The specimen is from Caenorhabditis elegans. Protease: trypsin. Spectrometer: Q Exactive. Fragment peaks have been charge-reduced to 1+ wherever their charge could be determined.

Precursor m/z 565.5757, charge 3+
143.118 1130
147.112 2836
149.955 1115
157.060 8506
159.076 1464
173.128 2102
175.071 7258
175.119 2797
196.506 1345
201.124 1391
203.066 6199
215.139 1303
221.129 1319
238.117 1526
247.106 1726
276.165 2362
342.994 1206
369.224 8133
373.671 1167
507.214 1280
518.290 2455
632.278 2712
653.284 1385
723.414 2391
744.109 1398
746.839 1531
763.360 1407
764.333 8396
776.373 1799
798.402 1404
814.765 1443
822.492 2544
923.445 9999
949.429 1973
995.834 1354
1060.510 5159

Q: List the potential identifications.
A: SDDDTTHFEEIETR (almost certain)

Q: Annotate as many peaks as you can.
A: a2+ = 175.071, y1+ = 175.119, b2+ = 203.066, y2+ = 276.165, y4+ = 518.290, y12++ = 746.839, y6+ = 776.373, y7+ = 923.445, y8+ = 1060.510

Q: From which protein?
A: Rho-associated protein kinase let-502 (let-502, P92199), residues 353 to 366.

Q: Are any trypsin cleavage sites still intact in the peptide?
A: None were missed.

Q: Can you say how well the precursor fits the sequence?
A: The theoretical m/z is 565.5762, which gives an error of -0.9 ppm.

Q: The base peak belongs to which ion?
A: m/z 923.445 is assigned as y7+, that is, the last 7 residues (FEEIETR), charge 1+.